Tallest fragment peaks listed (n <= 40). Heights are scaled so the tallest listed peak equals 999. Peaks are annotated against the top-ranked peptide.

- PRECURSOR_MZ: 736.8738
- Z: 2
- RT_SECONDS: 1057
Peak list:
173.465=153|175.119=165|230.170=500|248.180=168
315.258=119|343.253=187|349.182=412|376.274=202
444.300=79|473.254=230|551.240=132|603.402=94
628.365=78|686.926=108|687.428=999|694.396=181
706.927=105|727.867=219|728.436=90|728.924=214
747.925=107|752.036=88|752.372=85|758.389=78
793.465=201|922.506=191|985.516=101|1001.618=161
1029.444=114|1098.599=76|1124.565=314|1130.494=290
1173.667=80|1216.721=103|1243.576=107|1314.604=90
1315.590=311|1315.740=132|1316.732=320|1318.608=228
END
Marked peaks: 175.119 (y1 +R), 349.182 (y3 +SS), 551.240 (y5 +SD), 1029.444 (y9), 1130.494 (y10 +T), 343.253 (b1 +[TMT6plex]-L), 444.300 (b2 +T), 694.396 (b4 +SY), 793.465 (b5 +V), 922.506 (b6 +E), 1124.565 (b8 +SD), 315.258 (a1), 727.867 (p-H2O(2+)), 230.170 (intact tag)
Top hit: [TMT6plex]-LTSYVESDSSR
Posterior probability: 99%
Formula: C59[13C]4H102N15[15N]O24; Mass error: -1.8 ppm; Bond coverage: 7 of 10; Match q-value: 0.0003; Protein match: Uncharacterized protein (CTHT_0046680, G0S9Q0); Organism: Chaetomium thermophilum

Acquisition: Material from Thermochaetoides thermophila was analysed. Protease for the digest: trypsin. MS/MS on Q Exactive Plus, fragmentation by HCD.